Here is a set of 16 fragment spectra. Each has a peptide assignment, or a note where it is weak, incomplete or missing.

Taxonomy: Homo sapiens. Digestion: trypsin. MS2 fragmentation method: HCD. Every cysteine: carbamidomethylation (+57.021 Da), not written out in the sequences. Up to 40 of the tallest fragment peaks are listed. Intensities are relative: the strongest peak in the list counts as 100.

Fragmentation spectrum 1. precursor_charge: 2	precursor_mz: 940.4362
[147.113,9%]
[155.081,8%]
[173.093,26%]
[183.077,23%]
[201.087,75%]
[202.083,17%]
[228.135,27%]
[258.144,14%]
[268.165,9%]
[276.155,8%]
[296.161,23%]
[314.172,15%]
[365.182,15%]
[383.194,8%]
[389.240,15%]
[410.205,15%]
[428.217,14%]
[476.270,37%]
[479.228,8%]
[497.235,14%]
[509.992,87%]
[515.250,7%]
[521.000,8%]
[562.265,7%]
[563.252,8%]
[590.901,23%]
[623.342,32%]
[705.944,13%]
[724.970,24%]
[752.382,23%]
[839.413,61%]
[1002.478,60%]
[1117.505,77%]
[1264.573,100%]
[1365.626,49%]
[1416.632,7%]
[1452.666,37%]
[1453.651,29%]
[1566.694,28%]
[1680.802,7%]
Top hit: EALNSTFDYSEFSLEK
Reliability: 99%
Mass error: +2.9 ppm | Source protein: Fanconi anemia group M protein (FANCM, Q8IYD8) | Order taken from the database: E1-A2
Fragment matches: 147.113 -> y1, 276.155 -> y2, 389.240 -> y3, 476.270 -> y4, 623.342 -> y5, 752.382 -> y6, 839.413 -> y7, 1002.478 -> y8, 1117.505 -> y9, 1264.573 -> y10, 1365.626 -> y11, 1452.666 -> y12, 1566.694 -> y13, 201.087 -> b2, 314.172 -> b3, 428.217 -> b4, 515.250 -> b5, 258.144 -> y2-H2O, 183.077 -> b2-H2O, 296.161 -> b3-H2O, 410.205 -> b4-H2O, 497.235 -> b5-H2O, 173.093 -> a2, 202.083 -> internal NS, 228.135 -> internal LN

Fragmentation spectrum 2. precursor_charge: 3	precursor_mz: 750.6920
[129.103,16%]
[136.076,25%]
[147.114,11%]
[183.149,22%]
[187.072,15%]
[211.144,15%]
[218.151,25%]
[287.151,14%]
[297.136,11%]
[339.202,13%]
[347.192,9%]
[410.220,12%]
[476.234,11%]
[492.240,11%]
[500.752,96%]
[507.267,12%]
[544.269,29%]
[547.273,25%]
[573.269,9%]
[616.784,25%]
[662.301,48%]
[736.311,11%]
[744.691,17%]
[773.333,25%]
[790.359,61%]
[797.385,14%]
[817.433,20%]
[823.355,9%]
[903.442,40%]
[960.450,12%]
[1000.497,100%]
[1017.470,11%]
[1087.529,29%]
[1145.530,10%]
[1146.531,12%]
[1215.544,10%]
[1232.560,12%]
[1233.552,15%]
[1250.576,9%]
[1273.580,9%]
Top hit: QWLKEEYGESPLQDAEEAK
Reliability: 99%
Mass error: +2.4 ppm | Source protein: Dual specificity protein phosphatase 22 (DUSP22, Q9NRW4) | Order taken from the database: Q1-E9
Fragment matches: 147.114 -> y1, 218.151 -> y2, 347.192 -> y3, 476.234 -> y4, 547.273 -> y5, 662.301 -> y6, 790.359 -> y7, 903.442 -> y8, 1000.497 -> y9, 500.752 -> y9++, 1087.529 -> y10, 544.269 -> y10++, 1250.576 -> b10, 129.103 -> y1-H2O, 773.333 -> y7-NH3, 492.240 -> y9-NH3++, 297.136 -> b2-H2O, 410.220 -> b3-H2O, 797.385 -> b6-NH3, 960.450 -> b7-NH3, 1017.470 -> b8-NH3, 1145.530 -> b9-H2O, 573.269 -> b9-H2O++, 1232.560 -> b10-H2O, 1233.552 -> b10-NH3, 616.784 -> b10-H2O++, 287.151 -> a2, 744.691 -> p-H2O+++, 183.149 -> internal PL-CO, 187.072 -> internal GE, 211.144 -> internal PL, 339.202 -> internal PLQ, 136.076 -> immonium Y, 1146.531 -> b9-H2O 13C

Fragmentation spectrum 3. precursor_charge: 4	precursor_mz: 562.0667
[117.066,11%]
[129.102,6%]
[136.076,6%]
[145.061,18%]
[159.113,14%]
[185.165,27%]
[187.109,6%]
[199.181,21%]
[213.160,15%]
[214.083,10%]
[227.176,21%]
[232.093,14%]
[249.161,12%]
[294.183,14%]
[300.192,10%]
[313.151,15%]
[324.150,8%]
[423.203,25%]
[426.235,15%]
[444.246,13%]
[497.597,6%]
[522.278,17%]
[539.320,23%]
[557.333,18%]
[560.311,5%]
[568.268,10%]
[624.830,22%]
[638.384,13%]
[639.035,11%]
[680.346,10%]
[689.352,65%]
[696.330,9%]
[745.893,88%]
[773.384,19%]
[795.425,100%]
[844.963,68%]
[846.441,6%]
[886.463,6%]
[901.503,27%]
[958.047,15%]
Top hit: SGSVLLVVLEEAQRKNPMFK
Reliability: 99%
Mass error: +3.4 ppm | Source protein: Cobalamin binding intrinsic factor (CBLIF, P27352) | Order taken from the database: S1-G2, A12-N16, P17-M18, F19-K20
Fragment matches: 294.183 -> y2, 522.278 -> y4, 560.311 -> y9++, 624.830 -> y10++, 689.352 -> y11++, 745.893 -> y12++, 497.597 -> y12+++, 795.425 -> y13++, 844.963 -> y14++, 901.503 -> y15++, 958.047 -> y16++, 639.035 -> y16+++, 145.061 -> b2, 232.093 -> b3, 444.246 -> b5, 557.333 -> b6, 129.102 -> y1-H2O, 680.346 -> y11-H2O++, 214.083 -> b3-H2O, 313.151 -> b4-H2O, 426.235 -> b5-H2O, 539.320 -> b6-H2O, 638.384 -> b7-H2O, 117.066 -> a2, 159.113 -> internal SV-CO, 185.165 -> internal VL-CO, 187.109 -> internal SV, 199.181 -> internal LL-CO, 213.160 -> internal VL, 227.176 -> internal LL, 300.192 -> internal SVL

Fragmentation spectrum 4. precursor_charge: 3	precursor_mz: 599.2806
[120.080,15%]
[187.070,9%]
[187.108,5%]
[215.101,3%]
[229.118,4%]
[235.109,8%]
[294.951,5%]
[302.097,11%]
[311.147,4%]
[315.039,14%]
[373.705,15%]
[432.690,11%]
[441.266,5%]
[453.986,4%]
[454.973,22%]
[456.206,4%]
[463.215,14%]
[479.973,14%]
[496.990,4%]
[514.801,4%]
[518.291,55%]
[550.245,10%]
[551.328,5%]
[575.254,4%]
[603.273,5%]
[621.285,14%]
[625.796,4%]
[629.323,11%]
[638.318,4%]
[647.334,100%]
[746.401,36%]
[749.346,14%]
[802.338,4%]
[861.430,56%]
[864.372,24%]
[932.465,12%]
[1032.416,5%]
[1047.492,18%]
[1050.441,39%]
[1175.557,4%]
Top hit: FSLDSAQDADVEGNSLK
Reliability: 99%
Mass error: -4.0 ppm | Source protein: Protocadherin gamma-B1 (PCDHGB1, Q9Y5G3) | Order taken from the database: F1-S2, L3-D4, G13-K17
Fragment matches: 518.291 -> y5, 647.334 -> y6, 746.401 -> y7, 373.705 -> y7++, 861.430 -> y8, 932.465 -> y9, 1047.492 -> y10, 1175.557 -> y11, 235.109 -> b2, 463.215 -> b4, 550.245 -> b5, 621.285 -> b6, 749.346 -> b7, 864.372 -> b8, 1050.441 -> b10, 629.323 -> y6-H2O, 603.273 -> b6-H2O, 1032.416 -> b10-H2O, 187.070 -> internal DA, 187.108 -> internal DV-CO, 215.101 -> internal DV, 229.118 -> internal LD, 302.097 -> internal DAD, 120.080 -> immonium F

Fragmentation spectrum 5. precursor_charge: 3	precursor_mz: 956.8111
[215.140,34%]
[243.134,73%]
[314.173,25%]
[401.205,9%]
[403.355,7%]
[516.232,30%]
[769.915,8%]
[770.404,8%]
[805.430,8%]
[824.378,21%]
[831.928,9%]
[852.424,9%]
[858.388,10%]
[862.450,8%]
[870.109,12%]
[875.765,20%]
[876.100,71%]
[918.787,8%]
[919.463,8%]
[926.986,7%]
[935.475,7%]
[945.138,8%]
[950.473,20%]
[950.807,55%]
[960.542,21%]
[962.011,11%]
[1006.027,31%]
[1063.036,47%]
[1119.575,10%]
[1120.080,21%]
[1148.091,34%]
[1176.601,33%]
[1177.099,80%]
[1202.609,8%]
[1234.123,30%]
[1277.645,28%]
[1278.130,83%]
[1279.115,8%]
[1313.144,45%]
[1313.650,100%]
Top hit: LEASDGGLDSAELAAELGMEHQAVVGAVK with an M+1 precursor
Reliability: 90%
Source protein: Phenylalanine--tRNA ligase alpha subunit (FARSA, Q9Y285) | Order taken from the database: A11-L13, A15-K29
Fragment matches: 769.915 -> y15++, 805.430 -> y16++, 962.011 -> y19++, 1063.036 -> y21++, 1119.575 -> y22++, 1148.091 -> y23++, 1176.601 -> y24++, 1234.123 -> y25++, 1277.645 -> y26++, 1313.144 -> y27++, 875.765 -> y27+++, 918.787 -> y28+++, 243.134 -> b2, 314.173 -> b3, 401.205 -> b4, 516.232 -> b5, 858.388 -> b9, 215.140 -> a2, 950.473 -> p-H2O+++, 950.807 -> p-NH3+++, 876.100 -> y27+++ 13C, 1120.080 -> y22++ 13C, 1177.099 -> y24++ 13C, 1313.650 -> y27++ 13C

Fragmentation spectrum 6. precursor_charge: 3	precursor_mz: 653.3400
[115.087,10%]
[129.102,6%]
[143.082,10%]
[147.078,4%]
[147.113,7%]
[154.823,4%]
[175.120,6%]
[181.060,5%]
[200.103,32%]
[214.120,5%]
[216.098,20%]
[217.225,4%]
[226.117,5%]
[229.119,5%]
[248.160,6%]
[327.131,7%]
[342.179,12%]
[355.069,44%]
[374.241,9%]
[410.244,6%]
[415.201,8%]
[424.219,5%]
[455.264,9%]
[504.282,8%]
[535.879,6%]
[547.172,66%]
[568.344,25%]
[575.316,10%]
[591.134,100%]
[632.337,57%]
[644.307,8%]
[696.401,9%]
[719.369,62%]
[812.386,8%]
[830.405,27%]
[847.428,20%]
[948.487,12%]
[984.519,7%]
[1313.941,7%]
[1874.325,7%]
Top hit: AAAQLLQSQAQQSGAQQTK with an M+1 precursor
Reliability: 85%
Source protein: Septin-11 (SEPTIN11, Q9NVA2) | Order taken from the database: S8-Q11
Fragment matches: 147.113 -> y1, 248.160 -> y2, 504.282 -> y4, 575.316 -> y5, 632.337 -> y6, 719.369 -> y7, 847.428 -> y8, 424.219 -> y8++, 143.082 -> b2, 214.120 -> b3, 342.179 -> b4, 455.264 -> b5, 568.344 -> b6, 696.401 -> b7, 129.102 -> y1-H2O, 830.405 -> y8-NH3, 115.087 -> a2, 200.103 -> internal AQ, 216.098 -> internal QS

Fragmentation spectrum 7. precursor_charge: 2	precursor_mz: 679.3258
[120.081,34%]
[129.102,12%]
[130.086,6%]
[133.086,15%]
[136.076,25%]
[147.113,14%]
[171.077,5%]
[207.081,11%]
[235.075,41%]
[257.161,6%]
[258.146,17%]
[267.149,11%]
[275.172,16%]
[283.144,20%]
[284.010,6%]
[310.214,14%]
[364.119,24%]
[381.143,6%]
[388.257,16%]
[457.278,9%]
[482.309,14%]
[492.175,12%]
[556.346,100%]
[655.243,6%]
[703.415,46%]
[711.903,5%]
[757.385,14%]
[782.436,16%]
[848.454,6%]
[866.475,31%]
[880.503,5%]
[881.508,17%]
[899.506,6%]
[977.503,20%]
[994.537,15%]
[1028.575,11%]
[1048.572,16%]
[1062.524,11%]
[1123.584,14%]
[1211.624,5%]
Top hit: M[Oxidation]SEQYFPALQK
Reliability: 99%
Mass error: -1.0 ppm | Source protein: Fanconi anemia core complex-associated protein 24 (FAAP24, Q9BTP7) | Order taken from the database: M1-S2, P7-A8
Fragment matches: 147.113 -> y1, 275.172 -> y2, 388.257 -> y3, 556.346 -> y5, 703.415 -> y6, 866.475 -> y7, 994.537 -> y8, 1123.584 -> y9, 235.075 -> b2, 364.119 -> b3, 492.175 -> b4, 655.243 -> b5, 129.102 -> y1-H2O, 130.086 -> y1-NH3, 257.161 -> y2-H2O, 258.146 -> y2-NH3, 977.503 -> y8-NH3, 171.077 -> b2-CH4SO, 207.081 -> a2, 120.081 -> immonium F, 136.076 -> immonium Y

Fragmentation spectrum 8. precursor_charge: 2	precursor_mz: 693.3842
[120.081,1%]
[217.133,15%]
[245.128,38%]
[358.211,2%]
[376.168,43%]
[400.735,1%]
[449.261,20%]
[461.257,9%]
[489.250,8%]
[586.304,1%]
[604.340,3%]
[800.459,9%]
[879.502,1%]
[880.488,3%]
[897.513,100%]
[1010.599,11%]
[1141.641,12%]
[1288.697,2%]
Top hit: PFMLPPVAASSLR
Reliability: 99%
Mass error: +0.1 ppm | Source protein: Kit ligand (KITLG, P21583) | Order taken from the database: P6-V7, A8-R13
Fragment matches: 604.340 -> y6, 800.459 -> y8, 400.735 -> y8++, 897.513 -> y9, 449.261 -> y9++, 1010.599 -> y10, 1141.641 -> y11, 1288.697 -> y12, 245.128 -> b2, 376.168 -> b3, 489.250 -> b4, 586.304 -> b5, 358.211 -> y3-NH3, 879.502 -> y9-H2O, 880.488 -> y9-NH3, 217.133 -> a2, 461.257 -> a4, 120.081 -> immonium F

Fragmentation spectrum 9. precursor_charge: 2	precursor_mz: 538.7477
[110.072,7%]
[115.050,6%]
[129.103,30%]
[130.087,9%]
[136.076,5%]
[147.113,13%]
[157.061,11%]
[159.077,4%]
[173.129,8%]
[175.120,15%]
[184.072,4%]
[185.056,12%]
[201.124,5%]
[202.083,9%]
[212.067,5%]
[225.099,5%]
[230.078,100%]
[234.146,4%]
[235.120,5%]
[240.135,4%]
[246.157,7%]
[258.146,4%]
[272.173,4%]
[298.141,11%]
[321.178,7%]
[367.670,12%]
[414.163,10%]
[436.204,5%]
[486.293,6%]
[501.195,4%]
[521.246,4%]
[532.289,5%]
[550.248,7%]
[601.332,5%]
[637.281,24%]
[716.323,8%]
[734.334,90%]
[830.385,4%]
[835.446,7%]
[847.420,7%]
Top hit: NN[Deamidated]LPSNDSSK
Reliability: 55%
Also possible: N[Deamidated]NLPSNDSSK (45%)
The peaks do not settle the modification site.
Source protein: Nucleolar transcription factor 1 (UBTF, P17480)
Fragment matches (first sequence): 147.113 -> y1, 234.146 -> y2, 321.178 -> y3, 436.204 -> y4, 550.248 -> y5, 637.281 -> y6, 734.334 -> y7, 367.670 -> y7++, 847.420 -> y8, 230.078 -> b2, 129.103 -> y1-H2O, 130.087 -> y1-NH3, 716.323 -> y7-H2O, 830.385 -> y8-NH3, 212.067 -> b2-H2O, 202.083 -> a2, 414.163 -> internal PSND, 501.195 -> internal PSNDS

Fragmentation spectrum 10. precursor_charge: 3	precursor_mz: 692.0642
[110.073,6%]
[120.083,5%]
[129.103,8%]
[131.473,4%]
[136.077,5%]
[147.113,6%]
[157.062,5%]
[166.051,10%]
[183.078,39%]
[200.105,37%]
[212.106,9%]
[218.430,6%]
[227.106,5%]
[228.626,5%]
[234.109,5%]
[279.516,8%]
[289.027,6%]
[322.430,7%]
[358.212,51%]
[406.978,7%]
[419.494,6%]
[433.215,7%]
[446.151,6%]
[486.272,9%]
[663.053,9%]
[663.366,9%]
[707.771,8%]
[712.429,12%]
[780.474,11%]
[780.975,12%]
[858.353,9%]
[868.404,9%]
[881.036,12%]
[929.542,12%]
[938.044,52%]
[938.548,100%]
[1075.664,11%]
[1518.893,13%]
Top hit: AQDSLGNTVLHILILQPNK
Reliability: 90%
Mass error: +6.0 ppm | Order taken from the database: A1-Q2, D3-L5, G6-L10, H11-L15, P17-N18
Fragment matches: 147.113 -> y1, 358.212 -> y3, 486.272 -> y4, 1075.664 -> y9, 780.474 -> y14++, 938.044 -> y17++, 200.105 -> b2, 129.103 -> y1-H2O, 929.542 -> y17-NH3++, 183.078 -> b2-NH3, 212.106 -> internal PN, 110.073 -> immonium H, 780.975 -> y14++ 13C, 938.548 -> y17++ 13C

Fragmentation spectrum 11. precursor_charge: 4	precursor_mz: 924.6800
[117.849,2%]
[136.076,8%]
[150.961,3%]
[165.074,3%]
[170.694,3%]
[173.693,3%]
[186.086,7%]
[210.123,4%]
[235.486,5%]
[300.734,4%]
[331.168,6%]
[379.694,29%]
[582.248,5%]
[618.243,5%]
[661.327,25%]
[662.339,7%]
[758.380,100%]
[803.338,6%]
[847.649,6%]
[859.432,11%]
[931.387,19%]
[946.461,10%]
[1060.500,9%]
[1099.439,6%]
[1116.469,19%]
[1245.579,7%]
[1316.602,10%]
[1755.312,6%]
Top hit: GQPGNAYDGAGQPSAAYLSMSQGAVANANSTPPPYER with an M+1 precursor
Reliability: 90%
Source protein: RNA-binding protein 14 (RBM14, Q96PK6) | Order taken from the database: G1-Q2, P3-D8, G9-A10, G11-Q12, P13-V25, N27-A28, P33-R37
Fragment matches: 661.327 -> y5, 331.168 -> y5++, 758.380 -> y6, 379.694 -> y6++, 859.432 -> y7, 946.461 -> y8, 1060.500 -> y9, 1245.579 -> y11, 1316.602 -> y12, 1755.312 -> y35++, 186.086 -> b2, 803.338 -> b8, 931.387 -> b10, 1116.469 -> b12, 1099.439 -> b12-NH3, 136.076 -> immonium Y

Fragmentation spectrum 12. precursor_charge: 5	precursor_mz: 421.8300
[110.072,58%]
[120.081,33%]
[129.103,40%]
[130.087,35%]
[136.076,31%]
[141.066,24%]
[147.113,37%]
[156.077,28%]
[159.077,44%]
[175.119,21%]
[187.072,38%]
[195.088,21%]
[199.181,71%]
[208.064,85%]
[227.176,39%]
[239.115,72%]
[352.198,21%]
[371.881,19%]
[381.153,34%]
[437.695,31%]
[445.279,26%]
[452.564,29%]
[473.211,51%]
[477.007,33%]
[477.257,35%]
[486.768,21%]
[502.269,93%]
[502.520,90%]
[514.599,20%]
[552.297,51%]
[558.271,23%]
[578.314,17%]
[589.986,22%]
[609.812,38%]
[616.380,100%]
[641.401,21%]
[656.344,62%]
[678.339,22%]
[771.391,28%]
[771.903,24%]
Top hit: VTHILSVHDSARPM[Oxidation]LEGVK
Reliability: 90%
Mass error: +1.8 ppm | Source protein: Dual specificity protein phosphatase 22 (DUSP22, Q9NRW4) | Order taken from the database: V1-H3, S6-V7, S10-V18
Fragment matches: 147.113 -> y1, 552.297 -> y10++, 609.812 -> y11++, 678.339 -> y12++, 452.564 -> y12+++, 771.391 -> y14++, 514.599 -> y14+++, 589.986 -> y16+++, 129.103 -> y1-H2O, 130.087 -> y1-NH3, 771.903 -> b14-H2O++, 352.198 -> internal THI, 110.072 -> immonium H

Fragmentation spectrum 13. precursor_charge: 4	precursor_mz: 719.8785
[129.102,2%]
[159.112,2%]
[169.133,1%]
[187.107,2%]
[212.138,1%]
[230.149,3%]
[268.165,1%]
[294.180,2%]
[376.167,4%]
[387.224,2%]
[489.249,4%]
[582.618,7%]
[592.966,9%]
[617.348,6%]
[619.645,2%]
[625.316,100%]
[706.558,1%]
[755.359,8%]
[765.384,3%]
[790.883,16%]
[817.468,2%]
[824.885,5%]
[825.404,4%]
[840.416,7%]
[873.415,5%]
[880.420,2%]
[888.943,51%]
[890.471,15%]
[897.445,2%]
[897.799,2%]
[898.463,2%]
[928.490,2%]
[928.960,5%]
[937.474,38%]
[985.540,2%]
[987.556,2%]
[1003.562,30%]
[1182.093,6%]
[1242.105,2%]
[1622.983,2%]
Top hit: VSVTKPFMLPPVAASSLRN[Deamidated]DSSSSNRK
Reliability: 90%
Mass error: -0.5 ppm | Source protein: Kit ligand (KITLG, P21583) | Order taken from the database: V1-S2, V3-T4, K5-M8, A14-D20, S21-K27
Fragment matches: 765.384 -> y7, 755.359 -> y14++, 790.883 -> y15++, 840.416 -> y16++, 888.943 -> y17++, 592.966 -> y17+++, 937.474 -> y18++, 625.316 -> y18+++, 187.107 -> b2, 387.224 -> b4, 890.471 -> b8, 1003.562 -> b9, 129.102 -> y1-H2O, 928.960 -> y18-NH3++, 268.165 -> b3-H2O, 159.112 -> a2, 212.138 -> internal TK-H2O, 230.149 -> internal TK, 294.180 -> internal PPV, 376.167 -> internal PFM, 489.249 -> internal PFML

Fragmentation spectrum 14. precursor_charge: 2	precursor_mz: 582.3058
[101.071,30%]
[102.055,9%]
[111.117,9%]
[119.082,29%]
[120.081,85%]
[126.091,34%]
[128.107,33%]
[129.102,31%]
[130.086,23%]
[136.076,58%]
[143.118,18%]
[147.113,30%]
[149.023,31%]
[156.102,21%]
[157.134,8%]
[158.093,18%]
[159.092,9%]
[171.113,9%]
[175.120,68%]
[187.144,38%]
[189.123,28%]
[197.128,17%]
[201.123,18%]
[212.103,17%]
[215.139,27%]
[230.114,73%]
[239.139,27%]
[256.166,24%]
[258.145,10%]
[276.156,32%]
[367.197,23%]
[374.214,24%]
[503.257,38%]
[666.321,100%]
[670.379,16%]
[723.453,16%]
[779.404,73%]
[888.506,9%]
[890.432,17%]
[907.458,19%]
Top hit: [Acetyl]-LTQLYEQAR
Reliability: 99%
Mass error: -1.0 ppm | Source protein: Fermitin family homolog 3 (FERMT3, Q86UX7) | Order taken from the database: Q7-A8
Fragment matches: 175.120 -> y1, 374.214 -> y3, 503.257 -> y4, 666.321 -> y5, 779.404 -> y6, 907.458 -> y7, 156.102 -> b1, 158.093 -> y1-NH3, 890.432 -> y7-NH3, 239.139 -> b2-H2O, 367.197 -> b3-H2O, 128.107 -> a1, 212.103 -> internal TQ-H2O, 230.114 -> internal TQ, 101.071 -> immonium Q, 102.055 -> immonium E, 136.076 -> immonium Y

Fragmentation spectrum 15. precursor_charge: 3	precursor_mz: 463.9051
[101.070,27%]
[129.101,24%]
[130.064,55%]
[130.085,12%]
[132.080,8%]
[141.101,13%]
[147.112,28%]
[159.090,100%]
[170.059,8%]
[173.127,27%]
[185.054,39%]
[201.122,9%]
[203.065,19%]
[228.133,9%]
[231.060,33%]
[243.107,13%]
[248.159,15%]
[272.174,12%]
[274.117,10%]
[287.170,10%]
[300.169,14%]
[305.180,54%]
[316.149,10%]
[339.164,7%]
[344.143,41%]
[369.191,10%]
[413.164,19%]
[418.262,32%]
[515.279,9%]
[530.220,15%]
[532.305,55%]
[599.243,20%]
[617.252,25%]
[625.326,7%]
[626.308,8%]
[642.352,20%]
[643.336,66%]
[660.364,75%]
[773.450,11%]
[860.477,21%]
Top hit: DDLWSIQNLGTK
Reliability: 99%
Mass error: -0.1 ppm | Source protein: Integrin beta-3 (ITGB3, P05106) | Order taken from the database: none
Fragment matches: 147.112 -> y1, 248.159 -> y2, 305.180 -> y3, 418.262 -> y4, 532.305 -> y5, 660.364 -> y6, 773.450 -> y7, 860.477 -> y8, 231.060 -> b2, 344.143 -> b3, 530.220 -> b4, 617.252 -> b5, 129.101 -> y1-H2O, 130.085 -> y1-NH3, 287.170 -> y3-H2O, 201.122 -> y4-NH3++, 515.279 -> y5-NH3, 642.352 -> y6-H2O, 643.336 -> y6-NH3, 599.243 -> b5-H2O, 203.065 -> a2, 316.149 -> a3, 228.133 -> internal NL, 243.107 -> internal QN, 272.174 -> internal LW-CO, 274.117 -> internal WS, 300.169 -> internal LW, 101.070 -> immonium Q, 159.090 -> immonium W

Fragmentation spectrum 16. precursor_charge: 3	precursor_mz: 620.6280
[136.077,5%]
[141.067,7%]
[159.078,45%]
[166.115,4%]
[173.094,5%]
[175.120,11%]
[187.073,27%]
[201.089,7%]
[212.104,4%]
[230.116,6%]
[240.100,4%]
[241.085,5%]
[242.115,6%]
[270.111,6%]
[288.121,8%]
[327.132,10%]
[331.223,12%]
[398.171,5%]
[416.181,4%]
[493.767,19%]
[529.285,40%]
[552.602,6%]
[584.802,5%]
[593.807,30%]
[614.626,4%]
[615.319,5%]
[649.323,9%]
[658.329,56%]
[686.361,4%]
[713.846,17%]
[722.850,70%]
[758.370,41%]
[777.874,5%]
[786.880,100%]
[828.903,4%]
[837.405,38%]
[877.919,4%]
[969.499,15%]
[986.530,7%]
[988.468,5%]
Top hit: DATGAEEEAPWAATERR
Reliability: 99%
Mass error: +9.5 ppm | Source protein: Malonyl-CoA-acyl carrier protein transacylase, mitochondrial (MCAT, Q8IVS2) | Order taken from the database: D1-A2, P10-E15
Fragment matches: 175.120 -> y1, 331.223 -> y2, 166.115 -> y2++, 986.530 -> y8, 493.767 -> y8++, 529.285 -> y9++, 593.807 -> y10++, 658.329 -> y11++, 722.850 -> y12++, 758.370 -> y13++, 786.880 -> y14++, 837.405 -> y15++, 187.073 -> b2, 288.121 -> b3, 416.181 -> b5, 686.361 -> y6-NH3, 969.499 -> y8-NH3, 584.802 -> y10-H2O++, 649.323 -> y11-H2O++, 713.846 -> y12-H2O++, 777.874 -> y14-H2O++, 270.111 -> b3-H2O, 327.132 -> b4-H2O, 398.171 -> b5-H2O, 159.078 -> a2, 614.626 -> p-H2O+++, 173.094 -> internal AT, 201.089 -> internal AE, 212.104 -> internal ATG-H2O, 230.116 -> internal ATG